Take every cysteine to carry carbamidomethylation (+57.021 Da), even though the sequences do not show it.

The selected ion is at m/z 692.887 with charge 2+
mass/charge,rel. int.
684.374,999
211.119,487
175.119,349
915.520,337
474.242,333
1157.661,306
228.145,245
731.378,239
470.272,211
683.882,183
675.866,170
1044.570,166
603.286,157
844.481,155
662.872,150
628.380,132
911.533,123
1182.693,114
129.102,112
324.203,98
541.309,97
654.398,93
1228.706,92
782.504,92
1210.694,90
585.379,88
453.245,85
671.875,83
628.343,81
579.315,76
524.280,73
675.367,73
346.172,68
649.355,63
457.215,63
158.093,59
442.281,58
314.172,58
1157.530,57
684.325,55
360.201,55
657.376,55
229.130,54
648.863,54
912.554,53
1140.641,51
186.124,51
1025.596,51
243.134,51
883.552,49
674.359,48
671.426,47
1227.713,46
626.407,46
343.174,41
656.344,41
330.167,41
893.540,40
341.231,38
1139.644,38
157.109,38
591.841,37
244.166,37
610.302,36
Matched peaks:
parent-NH3++: 684.374
b2-NH3: 211.119
y1: 175.119
y5: 474.242
b2: 228.145
y7: 731.378
b4: 470.272
parent-H2O++: 683.882
y6: 603.286
b8: 911.533
b3-NH3: 324.203
b5: 541.309
b6: 654.398
b4-NH3: 453.245
y11++: 579.315
b5-NH3: 524.280
y5-NH3: 457.215
y1-NH3: 158.093
a4: 442.281
LEA internal: 314.172
y4: 360.201
y12++: 657.376
y2-NH3: 229.130
y12-NH3++: 648.863
LE internal: 243.134
y4-NH3: 343.174
b3: 341.231
y1-H2O: 157.109
Match: ARLEALKENGGAR
Assignment confidence: 99%
Theoretical neutral mass: 1383.7583 Da
Share of listed intensity explained: 58%
Cleavages seen: 10 of 12
From protein: Apolipoprotein A-I (APOA1, P02647)
Residues: 200-212
Neutral mass: 1383.759 Da
Order not fixed by the main ion series: G10-A12

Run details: Taxon: Homo sapiens. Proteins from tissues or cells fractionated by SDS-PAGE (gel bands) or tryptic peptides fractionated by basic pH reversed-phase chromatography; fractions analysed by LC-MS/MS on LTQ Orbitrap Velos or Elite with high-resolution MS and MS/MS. The sample: clinical group: histologically normal; time: fetal; material: gut; extract: basic reversed-phase peptide fractionation; method: basic reversed-phase fractionation, LTQ Orbitrap Elite; fraction: 16. Dissociation method: HCD.